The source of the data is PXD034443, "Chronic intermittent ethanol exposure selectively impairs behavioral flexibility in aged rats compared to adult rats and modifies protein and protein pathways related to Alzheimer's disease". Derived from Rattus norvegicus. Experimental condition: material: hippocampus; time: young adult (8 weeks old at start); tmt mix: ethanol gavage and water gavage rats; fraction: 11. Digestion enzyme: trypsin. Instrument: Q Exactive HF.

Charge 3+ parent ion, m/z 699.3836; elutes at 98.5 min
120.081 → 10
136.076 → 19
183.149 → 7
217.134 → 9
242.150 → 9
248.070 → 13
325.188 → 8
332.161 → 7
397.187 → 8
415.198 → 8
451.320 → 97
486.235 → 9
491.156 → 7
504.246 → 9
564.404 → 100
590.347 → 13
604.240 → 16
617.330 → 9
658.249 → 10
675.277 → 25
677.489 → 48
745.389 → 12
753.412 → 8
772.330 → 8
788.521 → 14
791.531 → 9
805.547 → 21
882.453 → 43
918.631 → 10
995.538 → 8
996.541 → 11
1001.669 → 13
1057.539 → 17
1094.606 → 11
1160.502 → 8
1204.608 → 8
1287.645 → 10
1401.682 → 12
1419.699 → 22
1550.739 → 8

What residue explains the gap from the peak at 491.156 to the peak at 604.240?
The difference is 113.084, which corresponds to leucine or isoleucine (L/I), residue mass 113.084.

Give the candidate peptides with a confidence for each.
SC(+57.02)ENLAPFSTALQLLK(+304.21) [very high, 99%]

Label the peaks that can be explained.
564.404 y2, 451.320 y1, 677.489 y3, 675.277 b6, 805.547 y4, 604.240 b5, 788.521 y4-NH3, 248.070 b2, 996.541 y15-NH3++, 120.081 F immonium, 918.631 y5, 658.249 b6-NH3, 242.150 internal LQ, 504.246 internal PFSTA, 617.330 internal PFSTAL, 1160.502 b11-H2O, 772.330 b7, 491.156 b4, 332.161 internal PFS